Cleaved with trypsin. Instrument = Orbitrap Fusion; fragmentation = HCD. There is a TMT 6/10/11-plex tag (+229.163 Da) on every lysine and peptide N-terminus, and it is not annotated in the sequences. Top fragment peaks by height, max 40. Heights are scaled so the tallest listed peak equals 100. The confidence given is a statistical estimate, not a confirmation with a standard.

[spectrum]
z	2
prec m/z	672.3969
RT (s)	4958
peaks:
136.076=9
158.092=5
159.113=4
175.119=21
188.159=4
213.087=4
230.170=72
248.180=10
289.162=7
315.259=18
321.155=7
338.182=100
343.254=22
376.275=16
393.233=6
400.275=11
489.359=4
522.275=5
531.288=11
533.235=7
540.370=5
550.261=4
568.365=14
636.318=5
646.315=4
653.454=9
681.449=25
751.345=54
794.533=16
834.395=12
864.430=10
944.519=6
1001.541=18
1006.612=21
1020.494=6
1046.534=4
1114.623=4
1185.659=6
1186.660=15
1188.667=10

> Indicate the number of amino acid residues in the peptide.
It contains 10 residues.

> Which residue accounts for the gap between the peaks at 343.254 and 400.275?
Peak-to-peak difference 57.021; matches glycine (G), residue mass 57.021.

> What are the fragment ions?
- y1 +R, 175.119
- y2 +Y, 338.182
- y4 +PD, 550.261
- y8, 944.519
- y9 +G, 1001.541
- b1 +I, 343.254
- b2 +G, 400.275
- b4 +PA, 568.365
- b5 +L, 681.449
- b6 +L, 794.533
- b8 +PD, 1006.612
- y1-NH3, 158.092
- y2-NH3, 321.155
- y4-NH3, 533.235
- y5-NH3, 646.315
- a1, 315.259
- a4, 540.370
- a5, 653.454
- int(PD), 213.087
- imm Y, 136.076
- cleaved tag, 230.170

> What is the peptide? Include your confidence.
IGPALLPDYR
Certainty: high